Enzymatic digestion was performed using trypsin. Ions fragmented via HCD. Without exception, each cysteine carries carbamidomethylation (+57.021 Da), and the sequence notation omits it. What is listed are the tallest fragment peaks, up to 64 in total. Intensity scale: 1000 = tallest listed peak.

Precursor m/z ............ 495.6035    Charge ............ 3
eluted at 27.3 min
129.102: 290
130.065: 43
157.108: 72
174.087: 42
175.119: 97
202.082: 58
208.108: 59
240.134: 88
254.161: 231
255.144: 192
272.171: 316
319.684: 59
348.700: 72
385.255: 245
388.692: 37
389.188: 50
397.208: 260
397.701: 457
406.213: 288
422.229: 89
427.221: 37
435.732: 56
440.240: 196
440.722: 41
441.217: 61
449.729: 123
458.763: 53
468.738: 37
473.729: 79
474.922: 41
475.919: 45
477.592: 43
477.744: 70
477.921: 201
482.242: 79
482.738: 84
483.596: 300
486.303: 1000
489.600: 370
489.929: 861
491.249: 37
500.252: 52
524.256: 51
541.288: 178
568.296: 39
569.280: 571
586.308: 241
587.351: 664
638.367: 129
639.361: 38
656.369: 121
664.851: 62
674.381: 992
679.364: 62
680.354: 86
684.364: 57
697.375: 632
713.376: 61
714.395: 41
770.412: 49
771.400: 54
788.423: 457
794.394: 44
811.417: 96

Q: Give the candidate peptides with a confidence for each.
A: RPWEKNSTTLPR (prob. 0.99)

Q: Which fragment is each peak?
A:
| m/z | ion |
|---|---|
| 486.303 | y4 |
| 674.381 | y6 |
| 489.929 | precursor-NH3^3 |
| 587.351 | y5 |
| 697.375 | b5 |
| 569.280 | b4 |
| 788.423 | y7 |
| 397.701 | b6-NH3^2 |
| 489.600 | precursor-H2O^3 |
| 272.171 | y2 |
| 406.213 | b6^2 |
| 397.208 | b6-H2O^2 |
| 385.255 | y3 |
| 254.161 | b2 |
| 440.240 | b3 |
| 255.144 | y2-NH3 |
| 541.288 | a4 |
| 449.729 | b7^2 |
| 656.369 | y6-H2O |
| 175.119 | y1 |
| 811.417 | b6 |
| 422.229 | b3-H2O |
| 680.354 | b5-NH3 |
| 157.108 | y1-H2O |
| 679.364 | b5-H2O |
| 664.851 | y11^2 |
| 441.217 | b7-NH3^2 |
| 202.082 | NS internal |
| 771.400 | y7-NH3 |
| 458.763 | y8^2 |
| 500.252 | b8^2 |
| 770.412 | y7-H2O |
| 794.394 | b6-NH3 |
| 174.087 | NS-CO internal |
| 440.722 | b7-H2O^2 |
| 491.249 | b8-H2O^2 |

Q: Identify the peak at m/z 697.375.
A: The peak at m/z 697.375 comes from b5, that is, the first 5 residues (RPWEK), charge 1+.